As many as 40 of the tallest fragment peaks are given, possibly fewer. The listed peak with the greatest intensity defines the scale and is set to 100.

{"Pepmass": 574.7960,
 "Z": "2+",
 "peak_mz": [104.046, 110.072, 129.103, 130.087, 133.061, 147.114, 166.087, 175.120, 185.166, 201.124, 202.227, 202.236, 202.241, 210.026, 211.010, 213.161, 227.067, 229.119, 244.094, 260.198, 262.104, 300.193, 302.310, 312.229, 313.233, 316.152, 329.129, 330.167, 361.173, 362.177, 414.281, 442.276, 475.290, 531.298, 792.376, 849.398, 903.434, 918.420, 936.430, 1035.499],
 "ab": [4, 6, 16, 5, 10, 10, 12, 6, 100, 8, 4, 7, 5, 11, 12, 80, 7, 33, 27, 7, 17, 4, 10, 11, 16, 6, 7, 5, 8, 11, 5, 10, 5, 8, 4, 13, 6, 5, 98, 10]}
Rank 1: IVSGSDDNTLK (confidence 99%)
Modifications: none
Monoisotopic mass: 1147.5721 Da
Error: +4.7 ppm
Bond coverage: 7 of 10
Observed mass: 1147.577 Da
Order not fixed by the main ion series: S5-D7, N8-T9
Fragment assignments:
a2+	185.166
y9+	936.430
b2+	213.161
y1-H2O+	129.103
y8+	849.398
y10+	1035.499
y1+	147.114
y2+	260.198
y4+	475.290
y9-H2O+	918.420
y1-NH3+	130.087
b3+	300.193
y7+	792.376

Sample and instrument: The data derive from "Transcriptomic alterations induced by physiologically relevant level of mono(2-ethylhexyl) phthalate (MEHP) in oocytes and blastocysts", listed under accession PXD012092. The sample was taken from Bos taurus. Conditions of this sample: material: in vitro matured oocytes (pool of 200). Enzyme: trypsin. Instrument of acquisition: Q Exactive.